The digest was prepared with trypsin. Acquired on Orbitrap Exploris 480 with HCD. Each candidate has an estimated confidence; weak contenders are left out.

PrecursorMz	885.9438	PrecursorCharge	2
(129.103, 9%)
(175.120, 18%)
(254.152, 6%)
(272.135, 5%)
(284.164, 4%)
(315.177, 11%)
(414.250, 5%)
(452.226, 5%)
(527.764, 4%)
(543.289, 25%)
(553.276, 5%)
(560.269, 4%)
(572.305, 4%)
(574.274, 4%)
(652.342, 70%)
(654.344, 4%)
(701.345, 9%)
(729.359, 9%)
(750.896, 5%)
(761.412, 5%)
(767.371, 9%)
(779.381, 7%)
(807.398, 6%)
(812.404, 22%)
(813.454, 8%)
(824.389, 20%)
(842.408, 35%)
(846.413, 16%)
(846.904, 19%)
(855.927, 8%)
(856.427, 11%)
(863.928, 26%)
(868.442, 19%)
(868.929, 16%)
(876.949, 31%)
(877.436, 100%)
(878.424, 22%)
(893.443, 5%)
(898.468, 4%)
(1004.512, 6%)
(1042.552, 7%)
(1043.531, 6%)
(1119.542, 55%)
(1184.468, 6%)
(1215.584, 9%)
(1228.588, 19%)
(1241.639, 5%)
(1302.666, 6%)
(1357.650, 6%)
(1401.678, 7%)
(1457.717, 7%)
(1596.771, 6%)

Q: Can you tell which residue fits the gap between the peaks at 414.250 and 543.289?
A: gap=129.039; residue=glutamate (E); residue mass=129.043

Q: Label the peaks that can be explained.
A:
ion	m/z
y_1	175.120
y_3	452.226
y_4	553.276
y_5	652.342
y_6	767.371
y_8	1042.552
y_10	1228.588
y_11	1357.650
b_3	315.177
b_4	414.250
b_5	543.289
b_7	729.359
b_9	1004.512
b_10	1119.542
b_10²⁺	560.269
b_14	1596.771
y_2-NH3	272.135
y_7-NH3	878.424
precursor-H2O²⁺	876.949
precursor-NH3²⁺	877.436

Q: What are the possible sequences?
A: GTRVEGEFKDVTYNR (99%)

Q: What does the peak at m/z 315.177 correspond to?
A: For m/z 315.177, the assignment is b_3: the first 3 residues (GTR), charge 1+.

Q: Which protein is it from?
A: Type 2 DNA topoisomerase 6 subunit B (top6B, Q6LYK2, Methanococcus maripaludis), residues 175 to 189.